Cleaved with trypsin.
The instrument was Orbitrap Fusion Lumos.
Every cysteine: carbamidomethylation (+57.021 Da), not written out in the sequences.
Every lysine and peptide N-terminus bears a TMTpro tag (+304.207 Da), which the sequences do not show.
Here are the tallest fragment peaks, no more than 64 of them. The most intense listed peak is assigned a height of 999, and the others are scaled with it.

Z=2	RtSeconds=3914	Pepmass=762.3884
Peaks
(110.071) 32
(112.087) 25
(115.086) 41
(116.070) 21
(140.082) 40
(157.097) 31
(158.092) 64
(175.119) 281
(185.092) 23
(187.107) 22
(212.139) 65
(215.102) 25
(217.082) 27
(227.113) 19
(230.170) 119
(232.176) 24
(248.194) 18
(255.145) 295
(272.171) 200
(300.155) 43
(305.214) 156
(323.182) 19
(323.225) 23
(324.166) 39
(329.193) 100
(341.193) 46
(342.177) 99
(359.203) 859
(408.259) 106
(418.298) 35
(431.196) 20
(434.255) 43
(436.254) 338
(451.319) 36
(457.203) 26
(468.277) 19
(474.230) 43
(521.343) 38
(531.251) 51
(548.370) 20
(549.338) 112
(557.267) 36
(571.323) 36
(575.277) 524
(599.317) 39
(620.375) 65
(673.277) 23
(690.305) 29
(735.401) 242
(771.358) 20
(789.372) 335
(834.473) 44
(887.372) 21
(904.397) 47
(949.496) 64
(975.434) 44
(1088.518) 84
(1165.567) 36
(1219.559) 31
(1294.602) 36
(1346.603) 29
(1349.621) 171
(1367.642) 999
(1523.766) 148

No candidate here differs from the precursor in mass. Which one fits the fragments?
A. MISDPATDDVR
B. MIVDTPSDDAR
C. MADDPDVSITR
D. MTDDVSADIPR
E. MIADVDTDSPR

E, which is MIADVDTDSPR.

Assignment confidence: firm, 99%
Fragment matches: 112.09 -> R-NH3 immonium, 157.10 -> internal SP-CO, 158.09 -> y1-NH3, 175.12 -> y1, 185.09 -> internal SP, 187.11 -> internal DV-CO, 215.10 -> internal DV, 217.08 -> internal DT, 255.15 -> y2-NH3, 272.17 -> y2, 300.16 -> internal IAD, 305.21 -> cleaved tag, 341.19 -> y3-H2O, 342.18 -> y3-NH3, 359.20 -> y3, 408.26 -> a1, 436.25 -> b1, 457.20 -> y4-NH3, 474.23 -> y4, 521.34 -> a2, 549.34 -> b2, 557.27 -> y5-H2O, 575.28 -> y5, 620.38 -> b3, 673.28 -> y6-NH3, 690.31 -> y6, 735.40 -> b4, 771.36 -> y7-H2O, 789.37 -> y7, 834.47 -> b5, 887.37 -> y8-NH3, 904.40 -> y8, 949.50 -> b6, 975.43 -> y9, 1088.52 -> y10, 1165.57 -> b8, 1523.77 -> parent